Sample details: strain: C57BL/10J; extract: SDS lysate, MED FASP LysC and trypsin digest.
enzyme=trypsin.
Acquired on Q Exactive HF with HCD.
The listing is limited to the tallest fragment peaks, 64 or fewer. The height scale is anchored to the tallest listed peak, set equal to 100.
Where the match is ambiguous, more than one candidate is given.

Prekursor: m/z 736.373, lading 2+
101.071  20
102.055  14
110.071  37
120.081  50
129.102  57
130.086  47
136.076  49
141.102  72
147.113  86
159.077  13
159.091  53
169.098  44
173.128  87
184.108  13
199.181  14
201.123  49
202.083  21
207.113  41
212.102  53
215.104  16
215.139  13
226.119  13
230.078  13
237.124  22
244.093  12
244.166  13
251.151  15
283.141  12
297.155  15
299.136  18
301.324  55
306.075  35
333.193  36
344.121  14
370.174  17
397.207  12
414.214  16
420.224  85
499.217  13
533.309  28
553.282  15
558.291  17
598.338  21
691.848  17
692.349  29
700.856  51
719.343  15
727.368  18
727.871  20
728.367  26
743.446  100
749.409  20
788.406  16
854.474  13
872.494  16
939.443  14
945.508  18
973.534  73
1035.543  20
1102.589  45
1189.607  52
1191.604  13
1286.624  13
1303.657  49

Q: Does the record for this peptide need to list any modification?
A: No, none.

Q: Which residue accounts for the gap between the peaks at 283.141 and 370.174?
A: That is a gap of 87.033, so it matches serine (S) (residue mass 87.032).

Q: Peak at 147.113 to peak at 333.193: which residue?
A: The residue matching the gap of 186.080 is tryptophan (W), residue mass 186.079.

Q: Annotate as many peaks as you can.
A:
147.11  y1 +K
333.19  y2 +W
420.22  y3 +S
533.31  y4 +L
743.45  y6 +PL
872.49  y7 +E
973.53  y8 +T
1102.59  y9 +E
1189.61  y10 +S
1303.66  y11 +N
700.86  y12++ +P
169.10  b2 +AP
283.14  b3 +N
370.17  b4 +S
499.22  b5 +E
939.44  b9
129.10  y1-H2O
130.09  y1-NH3
854.47  y7-H2O
1286.62  y11-NH3
691.85  y12-H2O++
692.35  y12-NH3++
141.10  a2
727.37  precursor-H2O++
727.87  precursor-NH3++
173.13  int LS-CO
184.11  int PN-CO
201.12  int LS
202.08  int NS
212.10  int PN
299.14  int PNS
102.06  immonium E
159.09  immonium W
728.37  precursor-NH3++ M+1

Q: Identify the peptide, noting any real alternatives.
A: APNSETEPLLSWK (0.99)

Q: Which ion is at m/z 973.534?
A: The annotation at m/z 973.534 is y8, which stands for the last 8 residues (TEPLLSWK), charge 1+.

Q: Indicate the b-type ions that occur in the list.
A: b2, b3, b4, b5 and b9.